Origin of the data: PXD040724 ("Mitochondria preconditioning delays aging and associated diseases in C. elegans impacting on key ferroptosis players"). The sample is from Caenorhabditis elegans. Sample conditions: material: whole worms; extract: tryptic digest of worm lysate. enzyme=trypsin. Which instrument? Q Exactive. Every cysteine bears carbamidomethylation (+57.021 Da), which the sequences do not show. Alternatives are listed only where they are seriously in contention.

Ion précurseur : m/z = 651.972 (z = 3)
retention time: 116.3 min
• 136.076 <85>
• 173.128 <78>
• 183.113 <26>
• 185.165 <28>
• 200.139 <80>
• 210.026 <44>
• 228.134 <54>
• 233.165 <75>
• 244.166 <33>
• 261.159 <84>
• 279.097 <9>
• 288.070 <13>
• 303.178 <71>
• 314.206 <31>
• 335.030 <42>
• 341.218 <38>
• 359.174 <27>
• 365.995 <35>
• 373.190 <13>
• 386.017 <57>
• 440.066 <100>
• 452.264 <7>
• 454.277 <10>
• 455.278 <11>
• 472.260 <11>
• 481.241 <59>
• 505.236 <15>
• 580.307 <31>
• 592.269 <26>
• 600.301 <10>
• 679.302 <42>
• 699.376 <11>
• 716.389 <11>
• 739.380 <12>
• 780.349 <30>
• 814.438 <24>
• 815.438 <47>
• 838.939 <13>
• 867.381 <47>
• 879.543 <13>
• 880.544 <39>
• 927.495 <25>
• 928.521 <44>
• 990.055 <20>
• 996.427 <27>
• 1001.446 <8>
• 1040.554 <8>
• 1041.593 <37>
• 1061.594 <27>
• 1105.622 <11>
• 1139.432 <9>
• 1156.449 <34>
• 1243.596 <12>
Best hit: NIIMQVVCESTSSSDQR
Est. probability: 99%
Elemental formula: C77H132N24O31S2
Theoretical neutral mass: 1952.8932 Da
Explained intensity: 30%
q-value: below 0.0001
Neutral mass: 1952.894 Da
Fragment assignments: 200.139 (a2), 228.134 (b2), 303.178 (y2), 341.218 (b3), 359.174 (internal MQV), 373.190 (internal IMQ), 472.260 (b4), 505.236 (y4), 592.269 (y5), 679.302 (y6), 780.349 (y7), 867.381 (y8), 996.427 (y9), 1139.432 (y10-NH3), 1156.449 (y10)